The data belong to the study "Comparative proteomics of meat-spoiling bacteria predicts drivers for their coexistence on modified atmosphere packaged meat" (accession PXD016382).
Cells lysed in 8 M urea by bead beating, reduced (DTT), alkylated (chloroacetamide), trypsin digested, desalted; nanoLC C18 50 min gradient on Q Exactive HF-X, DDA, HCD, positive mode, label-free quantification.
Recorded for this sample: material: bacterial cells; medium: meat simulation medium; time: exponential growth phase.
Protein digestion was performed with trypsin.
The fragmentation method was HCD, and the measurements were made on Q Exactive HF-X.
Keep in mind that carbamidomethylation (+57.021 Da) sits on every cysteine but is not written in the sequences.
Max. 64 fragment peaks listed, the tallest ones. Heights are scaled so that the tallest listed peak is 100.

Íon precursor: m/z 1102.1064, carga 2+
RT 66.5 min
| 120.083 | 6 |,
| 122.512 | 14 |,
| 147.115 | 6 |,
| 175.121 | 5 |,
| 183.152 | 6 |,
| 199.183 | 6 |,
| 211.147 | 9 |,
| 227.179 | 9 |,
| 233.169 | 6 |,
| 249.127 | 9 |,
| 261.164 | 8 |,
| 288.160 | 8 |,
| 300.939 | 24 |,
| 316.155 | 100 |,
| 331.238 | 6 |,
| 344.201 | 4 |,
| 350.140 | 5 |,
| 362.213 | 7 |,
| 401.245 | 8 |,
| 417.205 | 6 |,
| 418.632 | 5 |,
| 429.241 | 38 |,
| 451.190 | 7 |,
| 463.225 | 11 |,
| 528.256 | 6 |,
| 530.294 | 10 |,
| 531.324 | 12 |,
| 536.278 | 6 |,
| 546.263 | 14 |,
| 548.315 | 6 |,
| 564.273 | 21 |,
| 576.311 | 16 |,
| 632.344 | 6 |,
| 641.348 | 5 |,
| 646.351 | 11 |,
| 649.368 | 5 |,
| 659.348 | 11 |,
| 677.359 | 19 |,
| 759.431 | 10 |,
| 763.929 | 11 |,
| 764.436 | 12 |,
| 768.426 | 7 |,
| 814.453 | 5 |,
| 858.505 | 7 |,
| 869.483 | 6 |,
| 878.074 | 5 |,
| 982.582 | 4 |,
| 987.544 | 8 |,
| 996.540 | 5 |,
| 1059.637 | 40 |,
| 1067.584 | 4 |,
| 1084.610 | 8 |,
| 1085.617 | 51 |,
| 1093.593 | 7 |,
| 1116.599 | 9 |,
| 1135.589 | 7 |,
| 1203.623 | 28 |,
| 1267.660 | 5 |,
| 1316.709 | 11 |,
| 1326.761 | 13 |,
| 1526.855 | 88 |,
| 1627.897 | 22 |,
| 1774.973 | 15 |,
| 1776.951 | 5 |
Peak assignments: 147.115: y1; 331.238: y3; 531.324: y5; 646.351: y6; 759.431: y7; 858.505: y8; 987.544: y9; 1116.599: y10; 1203.623: y11; 1316.709: y12; 1526.855: y14; 763.929: y14++; 1627.897: y15; 814.453: y15++; 1774.973: y16; 316.155: b3; 429.241: b4; 576.311: b5; 677.359: b6; 659.348: b6-H2O; 869.483: b8-H2O; 982.582: b9-H2O; 288.160: a3; 401.245: a4; 548.315: a5; 649.368: a6; 1093.593: parent-NH3++; 183.152: internal PL-CO; 199.183: internal II-CO; 211.147: internal PL; 227.179: internal II; 233.169: internal IF-CO; 249.127: internal FT; 261.164: internal IF; 344.201: internal IFT-H2O; 362.213: internal IFT; 120.083: imm. F; 764.436: y14++ isotope
Interpretation: SDIIFTPLLSEEVIDAEAIK - 99%
Molecular formula: C100H163N21O34 | Precursor mass error: +14.1 ppm | Share of listed intensity explained: 66% | Cleavages seen: 14 of 19 | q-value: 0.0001 | Order not shown by the fragments: S1-I3, P7-L8, A16-E17, A18-I19